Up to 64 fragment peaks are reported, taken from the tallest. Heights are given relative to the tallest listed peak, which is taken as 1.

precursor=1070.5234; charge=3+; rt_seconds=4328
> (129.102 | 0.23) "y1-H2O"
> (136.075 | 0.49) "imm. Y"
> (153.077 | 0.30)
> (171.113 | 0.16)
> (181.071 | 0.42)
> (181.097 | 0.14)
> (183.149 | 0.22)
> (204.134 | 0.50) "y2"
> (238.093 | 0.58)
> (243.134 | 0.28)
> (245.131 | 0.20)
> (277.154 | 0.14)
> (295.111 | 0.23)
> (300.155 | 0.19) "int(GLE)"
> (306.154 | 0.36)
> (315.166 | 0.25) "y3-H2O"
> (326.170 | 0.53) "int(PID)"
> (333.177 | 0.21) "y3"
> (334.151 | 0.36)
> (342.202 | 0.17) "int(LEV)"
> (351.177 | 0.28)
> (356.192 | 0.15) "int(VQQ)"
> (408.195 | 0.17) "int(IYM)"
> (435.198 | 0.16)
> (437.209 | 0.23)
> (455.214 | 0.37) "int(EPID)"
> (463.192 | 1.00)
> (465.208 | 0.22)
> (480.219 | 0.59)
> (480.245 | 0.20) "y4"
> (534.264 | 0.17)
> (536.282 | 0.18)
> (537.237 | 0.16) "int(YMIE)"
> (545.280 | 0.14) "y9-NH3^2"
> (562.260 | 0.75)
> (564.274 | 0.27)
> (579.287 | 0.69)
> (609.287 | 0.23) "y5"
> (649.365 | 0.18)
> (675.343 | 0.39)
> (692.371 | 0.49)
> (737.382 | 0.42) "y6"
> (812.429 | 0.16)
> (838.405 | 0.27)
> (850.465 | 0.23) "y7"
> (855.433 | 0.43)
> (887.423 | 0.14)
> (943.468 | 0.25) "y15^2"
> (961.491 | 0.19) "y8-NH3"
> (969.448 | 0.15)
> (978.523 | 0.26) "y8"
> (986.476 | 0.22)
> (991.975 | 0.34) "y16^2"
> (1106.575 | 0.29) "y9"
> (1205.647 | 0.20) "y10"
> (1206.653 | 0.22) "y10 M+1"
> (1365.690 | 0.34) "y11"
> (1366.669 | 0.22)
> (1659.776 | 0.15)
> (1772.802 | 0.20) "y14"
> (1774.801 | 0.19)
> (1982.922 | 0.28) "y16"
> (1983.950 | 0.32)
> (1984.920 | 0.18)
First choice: (ac)-HGLEVIYMIEPIDEYC(cam)VQQLKEFEGK
Reliability: 0.99
Mods: acetylation on the N-terminus and carbamidomethylation on C16
Chemical formula: C145H221N33O45S2
Calculated monoisotopic mass: 3208.5461 Da
Intensity explained: 39%
Bonds covered: 13 of 25
Protein match: Heat shock protein HSP 90-alpha (HSP90AA1, P07900)
Protein positions: 514-539
Observed mass: 3208.548 Da
Stretches of unproven order: H1-E10, D13-Y15, G25-K26

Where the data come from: Organism(s): Homo sapiens. Sample conditions: clinical group: histologically normal; time: fetal; material: testis; extract: basic reversed-phase peptide fractionation; method: basic reversed-phase fractionation, LTQ Orbitrap Elite; fraction: 12. For digestion, trypsin was used. Acquired with HCD fragmentation.